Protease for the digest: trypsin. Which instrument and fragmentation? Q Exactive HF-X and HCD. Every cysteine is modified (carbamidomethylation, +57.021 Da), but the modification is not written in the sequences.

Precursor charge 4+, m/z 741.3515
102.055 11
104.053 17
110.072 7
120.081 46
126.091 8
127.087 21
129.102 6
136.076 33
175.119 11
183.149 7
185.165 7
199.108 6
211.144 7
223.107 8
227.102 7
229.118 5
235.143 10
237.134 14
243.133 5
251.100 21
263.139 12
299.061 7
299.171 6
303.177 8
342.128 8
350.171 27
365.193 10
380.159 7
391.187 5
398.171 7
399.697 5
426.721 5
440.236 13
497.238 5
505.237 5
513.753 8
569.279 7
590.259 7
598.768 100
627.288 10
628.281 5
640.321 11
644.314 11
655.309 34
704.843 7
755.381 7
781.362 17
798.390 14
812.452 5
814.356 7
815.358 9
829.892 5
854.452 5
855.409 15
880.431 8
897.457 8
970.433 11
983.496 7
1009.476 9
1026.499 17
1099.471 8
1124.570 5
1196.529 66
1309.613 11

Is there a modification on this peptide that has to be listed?
Yes, the peptide has carbamylation on K6.

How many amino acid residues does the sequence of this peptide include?
Length: 24 residues.

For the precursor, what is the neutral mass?
2961.377 Da. Working: subtract the proton mass 1.00728 from the m/z, then multiply by 4.

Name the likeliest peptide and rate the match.
VHQFDK[Carbamyl]VEMFSYVLPEDSQAEHQR, probability 90%

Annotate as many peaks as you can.
y10^2 598.768
y10 1196.529
Imm-F 120.081
y11^2 655.309
Imm-Y 136.076
int(SYV) 350.171
Imm-M 104.053
b8 1026.499
b6-17 781.362
y7 855.409
b6 798.390
b2 237.134
y3 440.236
int(YV) 263.139
y8 970.433
Imm-E 102.055
y5 640.321
y1 175.119
y11 1309.613
b5 627.288
int(YV-28) 235.143
b3 365.193
b8-17 1009.476
b8^2 513.753
b7-17 880.431
y2 303.177
int(PED) 342.128
b7 897.457
y9 1099.471
y10-17^2 590.259
int(FSY-18) 380.159
Imm-H 110.072
y4 569.279
y12^2 704.843
int(LP-28) 183.149
int(FSY) 398.171
int(PE) 227.102
int(LP) 211.144
int(PE-28) 199.108
int(FSYV) 497.238
int(VE) 229.118
y14^2 829.892
b6^2 399.697
b6-17^2 391.187
b8-17^2 505.237

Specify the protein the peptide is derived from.
Serine--tRNA ligase (serS, Q9ZBX1), residues 277 to 300.

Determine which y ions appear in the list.
y1, y2, y3, y4, y5, y7, y8, y9, y10, y11, y12 and y14.

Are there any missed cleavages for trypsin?
No site was missed.